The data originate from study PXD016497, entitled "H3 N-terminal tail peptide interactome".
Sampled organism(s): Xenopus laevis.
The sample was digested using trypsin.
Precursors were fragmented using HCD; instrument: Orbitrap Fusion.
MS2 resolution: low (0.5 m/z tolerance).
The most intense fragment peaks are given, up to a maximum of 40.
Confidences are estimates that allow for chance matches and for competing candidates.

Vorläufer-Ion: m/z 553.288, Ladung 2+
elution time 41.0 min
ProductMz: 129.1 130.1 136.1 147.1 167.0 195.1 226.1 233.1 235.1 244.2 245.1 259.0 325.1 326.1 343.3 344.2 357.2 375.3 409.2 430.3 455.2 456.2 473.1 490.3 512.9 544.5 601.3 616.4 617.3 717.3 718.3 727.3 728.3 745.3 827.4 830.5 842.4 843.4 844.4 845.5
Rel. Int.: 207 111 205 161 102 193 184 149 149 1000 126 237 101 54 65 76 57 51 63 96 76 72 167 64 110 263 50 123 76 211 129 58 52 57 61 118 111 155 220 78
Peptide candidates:
* QM[Oxidation]ITWSVPK: 0.99
Calculated monoisotopic mass: 1104.5638 Da
Explained intensity: 60%
Bonds covered: 7 of 8
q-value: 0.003
Marked peaks: y2 244.2; precursor-H2O^2 544.5; b2-NH3 259.0; b7-H2O 844.4; y6 717.3; y1-H2O 129.1; y2-H2O 226.1; b4-NH3 473.1; y1 147.1; y6 M+1 718.3; y5 616.4; y7 830.5; y3-H2O 325.1; y4 430.3; y3 343.3; b4 490.3; b6-H2O 745.3